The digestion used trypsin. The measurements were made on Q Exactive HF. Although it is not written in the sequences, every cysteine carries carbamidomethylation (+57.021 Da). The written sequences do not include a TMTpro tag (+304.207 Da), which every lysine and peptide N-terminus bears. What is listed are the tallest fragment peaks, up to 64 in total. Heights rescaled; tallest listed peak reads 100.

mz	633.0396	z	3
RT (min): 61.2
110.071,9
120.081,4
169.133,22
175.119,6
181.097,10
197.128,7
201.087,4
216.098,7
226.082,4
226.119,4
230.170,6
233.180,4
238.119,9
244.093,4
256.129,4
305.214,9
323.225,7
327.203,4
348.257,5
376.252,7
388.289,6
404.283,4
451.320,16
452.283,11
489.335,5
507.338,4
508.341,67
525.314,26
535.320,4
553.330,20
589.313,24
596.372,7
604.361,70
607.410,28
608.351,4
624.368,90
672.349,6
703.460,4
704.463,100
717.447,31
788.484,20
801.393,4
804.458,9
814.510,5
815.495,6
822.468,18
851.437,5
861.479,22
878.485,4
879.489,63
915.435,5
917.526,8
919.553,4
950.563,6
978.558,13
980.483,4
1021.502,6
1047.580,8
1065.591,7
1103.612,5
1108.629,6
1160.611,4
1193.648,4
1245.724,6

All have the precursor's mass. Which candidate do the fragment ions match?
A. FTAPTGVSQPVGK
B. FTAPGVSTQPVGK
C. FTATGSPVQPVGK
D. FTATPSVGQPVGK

Answer: A

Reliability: 99%
Ion assignments: 120.08 is immonium F, 169.13 is internal PV-CO, 197.13 is internal PV, 216.10 is internal SQ, 226.12 is internal QP, 238.12 is internal PTG-H2O, 256.13 is internal PTG, 305.21 is whole tag, 451.32 is y1, 452.28 is b1, 508.34 is y2, 535.32 is b2-H2O, 553.33 is b2, 596.37 is a3, 607.41 is y3, 624.37 is b3, 704.46 is y4, 804.46 is b5-H2O, 815.50 is y5-NH3, 822.47 is b5, 861.48 is b6-H2O, 879.49 is b6, 919.55 is y6, 950.56 is a7, 978.56 is b7, 1047.58 is b8-H2O, 1065.59 is b8, 1193.65 is b9